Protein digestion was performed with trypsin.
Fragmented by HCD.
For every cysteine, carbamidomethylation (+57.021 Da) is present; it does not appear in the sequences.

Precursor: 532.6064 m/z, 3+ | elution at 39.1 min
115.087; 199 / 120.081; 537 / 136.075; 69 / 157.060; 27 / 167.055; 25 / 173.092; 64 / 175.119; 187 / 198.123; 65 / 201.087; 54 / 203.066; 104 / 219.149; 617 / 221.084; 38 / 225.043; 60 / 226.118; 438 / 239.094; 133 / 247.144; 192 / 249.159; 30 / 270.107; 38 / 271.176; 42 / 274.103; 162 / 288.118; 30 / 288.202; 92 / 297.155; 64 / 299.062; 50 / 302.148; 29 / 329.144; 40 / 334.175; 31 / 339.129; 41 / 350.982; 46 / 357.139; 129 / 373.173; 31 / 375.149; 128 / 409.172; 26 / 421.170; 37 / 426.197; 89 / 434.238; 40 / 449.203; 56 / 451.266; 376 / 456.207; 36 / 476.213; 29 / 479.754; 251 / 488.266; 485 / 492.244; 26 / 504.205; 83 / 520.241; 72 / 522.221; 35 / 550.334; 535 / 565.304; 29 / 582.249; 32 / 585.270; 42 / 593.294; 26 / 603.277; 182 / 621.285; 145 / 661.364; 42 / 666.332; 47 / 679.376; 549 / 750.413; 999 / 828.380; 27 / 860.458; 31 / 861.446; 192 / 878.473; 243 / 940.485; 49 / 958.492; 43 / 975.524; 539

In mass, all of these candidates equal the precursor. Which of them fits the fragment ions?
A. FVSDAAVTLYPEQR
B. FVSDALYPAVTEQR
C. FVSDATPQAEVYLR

C (FVSDATPQAEVYLR). Matched b and y ion counts: 5 for A, 5 for B and 14 for C.

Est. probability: 99%
Fragment assignments: 120.081 -> imm(F), 136.075 -> imm(Y), 173.092 -> int(AT), 175.119 -> y1, 198.123 -> int(PQ-CO), 201.087 -> int(AE), 203.066 -> int(SD), 219.149 -> a2, 226.118 -> int(PQ), 247.144 -> b2, 270.107 -> int(DAT-H2O), 271.176 -> y2-NH3, 274.103 -> int(SDA), 288.118 -> int(DAT), 288.202 -> y2, 297.155 -> int(PQA), 329.144 -> int(QAE), 334.175 -> b3, 373.173 -> int(VSDA), 375.149 -> int(SDAT), 426.197 -> int(PQAE), 434.238 -> y3-NH3, 449.203 -> b4, 451.266 -> y3, 479.754 -> y8-NH3(2+), 488.266 -> y8(2+), 492.244 -> a5, 520.241 -> b5, 550.334 -> y4, 565.304 -> y10-H2O(2+), 593.294 -> a6, 603.277 -> b6-H2O, 621.285 -> b6, 661.364 -> y5-H2O, 666.332 -> y12-H2O(2+), 679.376 -> y5, 750.413 -> y6, 828.380 -> b8-H2O, 860.458 -> y7-H2O, 861.446 -> y7-NH3, 878.473 -> y7, 958.492 -> y8-NH3, 975.524 -> y8